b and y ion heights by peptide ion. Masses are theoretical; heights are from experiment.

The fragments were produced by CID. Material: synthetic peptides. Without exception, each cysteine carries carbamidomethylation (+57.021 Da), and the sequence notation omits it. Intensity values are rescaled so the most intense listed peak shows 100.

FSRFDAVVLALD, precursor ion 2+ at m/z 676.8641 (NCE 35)
235.108	3	b2
247.129	9	y2
318.166	6	y3
431.250	11	y4
461.743	2	b8(2+)
518.285	16	b9(2+)
530.318	10	y5
538.277	3	b4
553.803	100	b10(2+)
559.814	3	y10(2+)
603.330	2	y11(2+)
610.345	67	b11(2+)
629.387	5	y6
653.304	5	b5
700.424	2	y7
724.341	2	b6
815.451	2	y8
823.410	15	b7
922.478	24	b8
1035.562	23	b9
1106.599	33	b10

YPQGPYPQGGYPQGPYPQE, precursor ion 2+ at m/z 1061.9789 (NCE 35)
373.172	17	y3
536.235	2	y4
543.256	3	b5
633.288	4	y5
690.309	23	y6
706.320	10	b6
818.368	1	y7
915.421	93	y8
931.431	8	b8
988.452	10	b9
1045.474	4	b10
1078.484	3	y9
1135.505	2	y10
1192.527	6	y11
1208.537	100	b11
1305.590	1	b12
1417.638	12	y13
1433.648	38	b13
1490.670	8	b14
1734.776	2	y16
1750.786	37	b16

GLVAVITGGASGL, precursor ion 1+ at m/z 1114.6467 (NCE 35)
440.287	4	b5
461.235	2	y6
553.371	8	b6
562.283	19	y7
654.419	17	b7
675.367	20	y8
711.440	11	b8
768.461	23	b9
774.436	8	y9
839.499	100	b10
845.473	11	y10
926.531	79	b11
944.541	3	y11
983.552	33	b12
1057.625	3	y12

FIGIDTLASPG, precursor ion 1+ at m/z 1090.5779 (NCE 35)
545.293	2	y6
546.292	5	b5
647.340	5	b6
760.424	16	b7
773.404	2	y8
830.425	3	y9
831.461	34	b8
918.493	100	b9
1015.546	4	b10

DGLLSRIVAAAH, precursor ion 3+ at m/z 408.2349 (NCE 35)
156.077	5	y1
173.056	1	b2
227.114	2	y2
234.632	3	y5(2+)
286.140	17	b3
298.151	2	y3
321.682	4	b6(2+)
369.188	22	y4
378.224	8	b7(2+)
399.224	37	b4
427.758	10	b8(2+)
463.277	3	b9(2+)
468.257	12	y5
469.283	100	y9(2+)
498.795	3	b10(2+)
525.825	9	y10(2+)
534.314	1	b11(2+)
554.335	4	y11(2+)
581.341	2	y6
642.357	4	b6
737.442	1	y7
755.441	3	b7

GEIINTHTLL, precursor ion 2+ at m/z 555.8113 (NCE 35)
187.071	6	b2
245.186	3	y2
300.155	25	b3
346.234	2	y3
383.198	2	b7(2+)
406.237	2	y7(2+)
413.239	15	b4
433.722	10	b8(2+)
462.779	29	y8(2+)
483.293	7	y4
490.264	100	b9(2+)
527.282	9	b5
584.340	10	y5
628.330	2	b6
698.383	43	y6
765.389	6	b7
811.467	31	y7
866.437	20	b8
924.551	11	y8
979.521	42	b9